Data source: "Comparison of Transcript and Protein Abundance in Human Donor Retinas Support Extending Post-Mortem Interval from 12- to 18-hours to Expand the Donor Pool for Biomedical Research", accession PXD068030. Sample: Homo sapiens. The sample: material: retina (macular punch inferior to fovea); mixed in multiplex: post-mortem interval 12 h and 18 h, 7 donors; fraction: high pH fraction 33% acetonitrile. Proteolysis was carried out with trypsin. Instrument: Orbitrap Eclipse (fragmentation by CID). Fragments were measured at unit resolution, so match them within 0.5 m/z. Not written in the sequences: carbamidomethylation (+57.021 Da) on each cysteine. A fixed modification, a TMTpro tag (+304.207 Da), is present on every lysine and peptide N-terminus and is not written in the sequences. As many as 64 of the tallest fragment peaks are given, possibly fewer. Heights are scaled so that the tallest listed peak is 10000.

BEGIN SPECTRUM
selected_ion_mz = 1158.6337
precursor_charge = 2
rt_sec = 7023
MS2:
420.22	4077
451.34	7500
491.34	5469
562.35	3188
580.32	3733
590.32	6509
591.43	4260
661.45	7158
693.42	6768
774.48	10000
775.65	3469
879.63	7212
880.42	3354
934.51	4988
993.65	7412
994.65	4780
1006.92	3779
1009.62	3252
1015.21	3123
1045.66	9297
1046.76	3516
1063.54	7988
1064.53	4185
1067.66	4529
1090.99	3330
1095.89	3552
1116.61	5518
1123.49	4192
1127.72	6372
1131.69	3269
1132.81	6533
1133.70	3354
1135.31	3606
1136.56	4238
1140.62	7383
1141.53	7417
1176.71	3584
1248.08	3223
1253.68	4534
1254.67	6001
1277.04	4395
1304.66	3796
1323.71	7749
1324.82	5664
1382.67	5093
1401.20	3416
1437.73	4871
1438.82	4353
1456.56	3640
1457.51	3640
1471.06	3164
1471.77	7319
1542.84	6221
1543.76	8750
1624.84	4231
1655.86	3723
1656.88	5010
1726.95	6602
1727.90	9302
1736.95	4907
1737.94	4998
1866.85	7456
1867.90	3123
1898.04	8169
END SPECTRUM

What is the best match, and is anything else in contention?
#1 DAVALCELFNWLEK	0.99

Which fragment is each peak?
420.22: b1
451.34: y1
491.34: b2
562.35: a3
580.32: y2
590.32: b3
661.45: b4
693.42: y3
774.48: b5
775.65: b5 isotope
879.63: y4
934.51: b6
993.65: y5
994.65: y5 isotope
1063.54: b7
1064.53: b7 isotope
1140.62: y6
1176.71: b8
1253.68: y7
1323.71: b9
1324.82: b9 isotope
1382.67: y8
1437.73: b10
1438.82: b10 isotope
1542.84: y9
1655.86: y10
1726.95: y11
1736.95: b12
1737.94: b12 isotope

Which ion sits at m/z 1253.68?
Ion y7 is the peak at m/z 1253.68: the last 7 residues (LFNWLEK), charge 1+.

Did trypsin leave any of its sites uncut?
None were missed.